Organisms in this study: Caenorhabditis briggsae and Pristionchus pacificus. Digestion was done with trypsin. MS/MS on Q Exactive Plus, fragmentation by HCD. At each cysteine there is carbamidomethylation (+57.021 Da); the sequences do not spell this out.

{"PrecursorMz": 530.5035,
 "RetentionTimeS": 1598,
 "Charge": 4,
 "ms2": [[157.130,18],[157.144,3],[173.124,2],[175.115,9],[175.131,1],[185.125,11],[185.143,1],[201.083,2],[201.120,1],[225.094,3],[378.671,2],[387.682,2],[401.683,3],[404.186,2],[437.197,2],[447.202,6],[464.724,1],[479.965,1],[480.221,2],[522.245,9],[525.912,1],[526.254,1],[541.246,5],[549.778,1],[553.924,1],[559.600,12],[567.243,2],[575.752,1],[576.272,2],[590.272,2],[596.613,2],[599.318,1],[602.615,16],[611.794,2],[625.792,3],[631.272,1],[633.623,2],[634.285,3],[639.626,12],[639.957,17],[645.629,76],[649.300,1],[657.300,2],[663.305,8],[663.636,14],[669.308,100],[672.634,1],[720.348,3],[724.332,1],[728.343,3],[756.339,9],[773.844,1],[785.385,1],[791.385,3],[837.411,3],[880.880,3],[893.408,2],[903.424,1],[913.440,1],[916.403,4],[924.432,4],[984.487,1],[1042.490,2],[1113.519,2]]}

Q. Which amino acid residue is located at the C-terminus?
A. Arginine [R].

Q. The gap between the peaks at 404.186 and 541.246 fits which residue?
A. With a residue mass of 137.059, histidine (H) matches the gap of 137.060.

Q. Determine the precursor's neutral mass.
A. Mass (neutral) 2117.985 Da, computed as (m/z − 1.00728) × 4.

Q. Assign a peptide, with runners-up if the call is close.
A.
1) LAEELRQEQEHSQHNDR (near certain)

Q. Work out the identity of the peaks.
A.
669.308 y5
645.629 y15(3+)
602.615 y14(3+)
559.600 y13(3+)
756.339 y6
447.202 y7(2+)
541.246 y4
378.671 y6(2+)
893.408 y7
404.186 y3
567.243 y9-NH3(2+)
575.752 y9(2+)
526.254 precursor-NH3(4+)
903.424 y14(2+)
631.272 y10-H2O(2+)
773.844 y12-NH3(2+)

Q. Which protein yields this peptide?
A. Unc-54 (WBGene00117763, A0A2A6B7G8, Pristionchus pacificus), residues 1784 to 1800.

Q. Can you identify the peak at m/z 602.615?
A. You are looking at y14(3+) at m/z 602.615, which corresponds to the last 14 residues (ELRQEQEHSQHNDR), charge 3+.

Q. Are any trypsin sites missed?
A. The missed-cleavage count is 1, with no cut after R6.

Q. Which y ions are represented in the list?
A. y3, y4, y5, y6, y7, y9, y13, y14 and y15.